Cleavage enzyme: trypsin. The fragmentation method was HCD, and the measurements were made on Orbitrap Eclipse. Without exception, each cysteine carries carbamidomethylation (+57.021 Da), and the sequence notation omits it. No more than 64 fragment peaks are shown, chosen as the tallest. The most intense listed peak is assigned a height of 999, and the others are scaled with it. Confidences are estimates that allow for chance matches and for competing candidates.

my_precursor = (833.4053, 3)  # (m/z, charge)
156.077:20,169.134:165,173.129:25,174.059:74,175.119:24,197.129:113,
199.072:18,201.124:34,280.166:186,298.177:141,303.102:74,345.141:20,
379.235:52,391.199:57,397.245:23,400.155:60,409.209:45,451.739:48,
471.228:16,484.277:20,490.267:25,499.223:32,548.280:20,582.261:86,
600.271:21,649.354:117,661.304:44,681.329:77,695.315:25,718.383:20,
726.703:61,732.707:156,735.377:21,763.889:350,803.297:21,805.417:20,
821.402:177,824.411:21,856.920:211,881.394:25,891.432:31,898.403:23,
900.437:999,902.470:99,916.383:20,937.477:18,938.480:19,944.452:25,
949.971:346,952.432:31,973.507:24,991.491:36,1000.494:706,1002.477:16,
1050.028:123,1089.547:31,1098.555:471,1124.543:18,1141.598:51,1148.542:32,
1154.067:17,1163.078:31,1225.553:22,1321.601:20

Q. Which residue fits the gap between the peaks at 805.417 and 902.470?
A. Taking the difference yields 97.053, in agreement with proline (P), residue mass 97.053.

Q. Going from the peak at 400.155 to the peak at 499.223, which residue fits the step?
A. Here the gap is 99.068, a match for valine (V) with its residue mass of 99.068.

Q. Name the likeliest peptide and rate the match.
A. (+42.01)-MEPVTVSADGGDRPAAPSGLSASQR, high

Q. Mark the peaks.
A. 175.119 y1+, 548.280 y5+, 718.383 y7+, 805.417 y8+, 902.470 y9+, 451.739 y9++, 973.507 y10+, 1141.598 y12+, 649.354 y13++, 735.377 y15++, 763.889 y16++, 821.402 y17++, 856.920 y18++, 900.437 y19++, 949.971 y20++, 1000.494 y21++, 1050.028 y22++, 1098.555 y23++, 732.707 y23+++, 1163.078 y24++, 174.059 b1+, 303.102 b2+, 400.155 b3+, 499.223 b4+, 600.271 b5+, 891.432 y19-H2O++, 991.491 y21-H2O++, 1089.547 y23-H2O++, 1154.067 y24-H2O++, 582.261 b5-H2O+, 681.329 b6-H2O+, 471.228 a4+, 169.134 int. PV-CO, 173.129 int. VT-CO, 197.129 int. PV, 201.124 int. VT, 280.166 int. PVT-H2O, 298.177 int. PVT, 397.245 int. PVTV, 484.277 int. PVTVS